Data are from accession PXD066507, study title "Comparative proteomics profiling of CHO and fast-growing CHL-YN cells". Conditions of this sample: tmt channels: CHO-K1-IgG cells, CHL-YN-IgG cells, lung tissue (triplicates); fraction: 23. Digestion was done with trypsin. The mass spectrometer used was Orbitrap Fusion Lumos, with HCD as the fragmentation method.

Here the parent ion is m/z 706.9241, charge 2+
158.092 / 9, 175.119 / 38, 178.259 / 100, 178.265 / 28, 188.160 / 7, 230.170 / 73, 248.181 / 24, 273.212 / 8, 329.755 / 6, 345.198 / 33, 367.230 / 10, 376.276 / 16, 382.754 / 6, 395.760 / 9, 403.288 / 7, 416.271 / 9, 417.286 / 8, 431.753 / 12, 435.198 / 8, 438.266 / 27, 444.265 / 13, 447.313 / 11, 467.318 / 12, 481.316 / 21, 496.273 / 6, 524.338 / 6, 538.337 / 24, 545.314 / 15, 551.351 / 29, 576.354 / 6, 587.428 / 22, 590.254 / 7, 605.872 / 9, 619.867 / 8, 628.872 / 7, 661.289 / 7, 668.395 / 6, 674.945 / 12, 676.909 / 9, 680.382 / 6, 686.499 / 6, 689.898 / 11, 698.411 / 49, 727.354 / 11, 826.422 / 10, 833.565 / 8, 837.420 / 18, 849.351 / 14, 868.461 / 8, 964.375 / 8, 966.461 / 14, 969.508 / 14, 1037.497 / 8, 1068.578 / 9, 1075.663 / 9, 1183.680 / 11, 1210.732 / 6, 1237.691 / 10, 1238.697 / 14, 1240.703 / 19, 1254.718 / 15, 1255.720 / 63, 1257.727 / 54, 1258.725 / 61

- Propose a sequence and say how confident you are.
  [TMT6plex]-K[TMT6plex]VFQNYR
ID confidence: 0.99

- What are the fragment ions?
  175.119 (y1); 727.354 (y5); 826.422 (y6); 587.428 (b1); 686.499 (b2); 833.565 (b3); 481.316 (b4++); 1075.663 (b5); 538.337 (b5++); 619.867 (b6++); 158.092 (y1-NH3); 435.198 (y3-NH3); 698.411 (p-NH3++); 230.170 (tag ion)
Further peaks fit a co-eluting peptide: [TMT6plex]-DVTYEEAK[TMT6plex], charge 2, m/z 706.89; its peaks: 376.276 (y1); 444.265 (b2); 447.313 (y2); 545.314 (b3); 576.354 (y3); 837.420 (b5); 868.461 (y5); 966.461 (b6); 969.508 (y6); 1037.497 (b7); 1068.578 (y7)